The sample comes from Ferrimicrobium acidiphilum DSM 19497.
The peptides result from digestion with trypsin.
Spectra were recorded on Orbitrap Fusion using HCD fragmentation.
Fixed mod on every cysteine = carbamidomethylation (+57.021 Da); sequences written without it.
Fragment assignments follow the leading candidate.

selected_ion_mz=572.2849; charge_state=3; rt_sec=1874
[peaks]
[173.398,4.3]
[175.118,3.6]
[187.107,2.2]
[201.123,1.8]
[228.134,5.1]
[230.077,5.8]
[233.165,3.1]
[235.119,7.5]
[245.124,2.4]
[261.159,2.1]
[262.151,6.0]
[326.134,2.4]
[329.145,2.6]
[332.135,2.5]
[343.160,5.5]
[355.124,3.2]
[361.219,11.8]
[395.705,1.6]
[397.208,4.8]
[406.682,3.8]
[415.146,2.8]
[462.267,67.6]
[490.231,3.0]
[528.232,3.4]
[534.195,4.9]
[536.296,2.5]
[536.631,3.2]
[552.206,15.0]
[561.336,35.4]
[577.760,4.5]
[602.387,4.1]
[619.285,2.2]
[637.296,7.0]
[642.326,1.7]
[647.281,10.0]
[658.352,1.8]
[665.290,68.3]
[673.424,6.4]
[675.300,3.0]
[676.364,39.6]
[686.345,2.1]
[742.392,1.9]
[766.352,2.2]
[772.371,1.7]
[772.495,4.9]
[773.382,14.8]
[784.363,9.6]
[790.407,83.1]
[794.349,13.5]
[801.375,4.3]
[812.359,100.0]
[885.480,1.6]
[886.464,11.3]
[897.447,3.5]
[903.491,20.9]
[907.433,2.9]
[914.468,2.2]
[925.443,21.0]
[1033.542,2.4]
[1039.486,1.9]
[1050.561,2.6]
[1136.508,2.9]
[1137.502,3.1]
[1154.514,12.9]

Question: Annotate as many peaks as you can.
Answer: 175.118 y1 +R, 262.151 y2 +S, 361.219 y3 +V, 462.267 y4 +T, 561.336 y5 +V, 676.364 y6 +D, 790.407 y7 +N, 395.705 y7(2+), 903.491 y8 +L, 1050.561 y9 +F, 235.119 b2 +HP, 552.206 b5 +DSD, 665.290 b6 +I, 812.359 b7 +F, 406.682 b7(2+), 925.443 b8 +L, 1039.486 b9 +N, 1154.514 b10 +D, 577.760 b10(2+), 245.124 y2-NH3, 658.352 y6-H2O, 773.382 y7-NH3, 885.480 y8-H2O, 886.464 y8-NH3, 1033.542 y9-NH3, 332.135 b3-H2O, 534.195 b5-H2O, 647.281 b6-H2O, 794.349 b7-H2O, 907.433 b8-H2O, 1136.508 b10-H2O, 637.296 a6, 784.363 a7, 897.447 a8, 187.107 internal-VS, 201.123 internal-VT, 228.134 internal-LN, 230.077 internal-ND, 233.165 internal-IF-CO, 261.159 internal-IF, 329.145 internal-NDV, 343.160 internal-LND, 415.146 internal-PDSD, 490.231 internal-FLND, 528.232 internal-PDSDI, 675.300 internal-PDSDIF, 1137.502 b10-H2O M+1

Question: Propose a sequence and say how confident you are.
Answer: HPDSDIFLNDVTVSR (prob. 99%)

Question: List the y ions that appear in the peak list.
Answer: y1, y2, y3, y4, y5, y6, y7, y8 and y9.

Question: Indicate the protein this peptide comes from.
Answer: Glycogen accumulation regulator GarA (garA, A0A0D8FXM3), residues 88 to 102.

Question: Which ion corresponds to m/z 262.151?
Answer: The ion y2 accounts for m/z 262.151: the last 2 residues (SR), charge 1+.